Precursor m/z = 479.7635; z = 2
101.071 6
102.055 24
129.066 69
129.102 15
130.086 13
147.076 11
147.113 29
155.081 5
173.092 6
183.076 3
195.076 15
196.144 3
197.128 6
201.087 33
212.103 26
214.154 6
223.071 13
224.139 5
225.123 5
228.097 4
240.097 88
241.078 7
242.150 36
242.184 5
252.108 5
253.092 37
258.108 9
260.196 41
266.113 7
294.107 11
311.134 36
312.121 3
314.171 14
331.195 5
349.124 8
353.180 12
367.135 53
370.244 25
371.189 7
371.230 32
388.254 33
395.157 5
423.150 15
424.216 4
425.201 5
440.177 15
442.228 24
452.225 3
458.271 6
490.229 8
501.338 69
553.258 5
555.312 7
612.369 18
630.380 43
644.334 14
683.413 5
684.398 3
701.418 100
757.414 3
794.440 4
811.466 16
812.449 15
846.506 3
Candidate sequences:
1. EQAEIQIK	99%
Chemical formula: C41H71N11O15; Precursor error: -0.7 ppm; Intensity explained: 68%; Bond coverage: 6 of 7; Precursor neutral mass: 957.512 Da; Residues whose order the peaks leave open: E1-Q2
Fragment ions:
  101.071 imm. Q
  102.055 a1
  129.102 y1-H2O
  130.086 y1-NH3
  147.113 y1
  173.092 int. AE-CO
  183.076 int. AE-H2O
  201.087 int. AE
  214.154 int. IQ-CO
  240.097 b2-H2O
  242.150 int. IQ
  242.184 y2-H2O
  258.108 b2
  260.196 y2
  311.134 b3-H2O
  312.121 b3-NH3
  314.171 int. AEI
  353.180 int. EIQ-H2O
  370.244 y3-H2O
  371.189 int. EIQ
  371.230 y3-NH3
  388.254 y3
  440.177 b4-H2O
  442.228 int. QAEI
  501.338 y4
  553.258 b5-H2O
  612.369 y5-H2O
  630.380 y5
  683.413 y6-H2O
  701.418 y6
  811.466 y7-H2O
  812.449 y7-NH3

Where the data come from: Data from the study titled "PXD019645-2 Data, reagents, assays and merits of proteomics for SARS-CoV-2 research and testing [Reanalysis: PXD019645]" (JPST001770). Proteolysis was carried out with trypsin. Instrument: Orbitrap Fusion Lumos.